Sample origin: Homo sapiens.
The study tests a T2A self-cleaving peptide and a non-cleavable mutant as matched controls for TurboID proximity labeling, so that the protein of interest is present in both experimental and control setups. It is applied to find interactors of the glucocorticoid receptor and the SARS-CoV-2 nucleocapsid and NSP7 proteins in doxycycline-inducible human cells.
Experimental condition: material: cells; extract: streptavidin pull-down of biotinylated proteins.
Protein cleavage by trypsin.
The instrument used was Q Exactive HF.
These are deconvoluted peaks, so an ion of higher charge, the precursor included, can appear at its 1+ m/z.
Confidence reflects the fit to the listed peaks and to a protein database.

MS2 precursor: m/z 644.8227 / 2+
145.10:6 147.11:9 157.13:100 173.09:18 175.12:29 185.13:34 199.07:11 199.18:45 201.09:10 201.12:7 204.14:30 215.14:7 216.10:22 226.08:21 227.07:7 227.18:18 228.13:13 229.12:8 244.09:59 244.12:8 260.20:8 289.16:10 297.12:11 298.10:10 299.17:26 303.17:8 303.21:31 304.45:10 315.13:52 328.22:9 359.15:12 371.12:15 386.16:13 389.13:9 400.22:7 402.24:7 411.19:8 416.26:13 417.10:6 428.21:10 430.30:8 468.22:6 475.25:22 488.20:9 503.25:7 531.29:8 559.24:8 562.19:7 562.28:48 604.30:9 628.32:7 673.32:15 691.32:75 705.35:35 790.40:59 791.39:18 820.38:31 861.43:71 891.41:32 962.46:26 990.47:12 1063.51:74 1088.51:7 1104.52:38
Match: AINEAVESGDVGK
Match confidence: 99%
Close rivals: none in contention
Elemental formula: C53H89N15O22 | Error: +0.1 ppm | Explained intensity: 61% | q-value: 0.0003 | From protein: Ras GTPase-activating-like protein IQGAP1 (IQGAP1, P46940) | Taxon: Homo sapiens | Neutral mass: 1287.631 Da | Peptide ends: one end was not made by the enzyme
Identified fragments: 157.13 -> a2 | 691.32 -> y7 | 861.43 -> y9 | 790.40 -> y8 | 244.09 -> NE internal | 315.13 -> NEA internal | 562.28 -> y6 | 1104.52 -> y11 | 185.13 -> b2 | 303.21 -> y3 | 204.14 -> y2 | 299.17 -> b3 | 216.10 -> NE-CO internal | 475.25 -> y5 | 226.08 -> NE-H2O internal | 173.09 -> EA-CO internal | 673.32 -> y7-H2O | 228.13 -> IN internal | 990.47 -> y10 | 359.15 -> SGDV internal | 297.12 -> NEA-H2O internal | 428.21 -> b4 | 201.09 -> EA internal | 147.11 -> y1 | 389.13 -> ESGD internal | 229.12 -> VE internal | 411.19 -> b4-NH3 | 400.22 -> y4-H2O | 201.12 -> VE-CO internal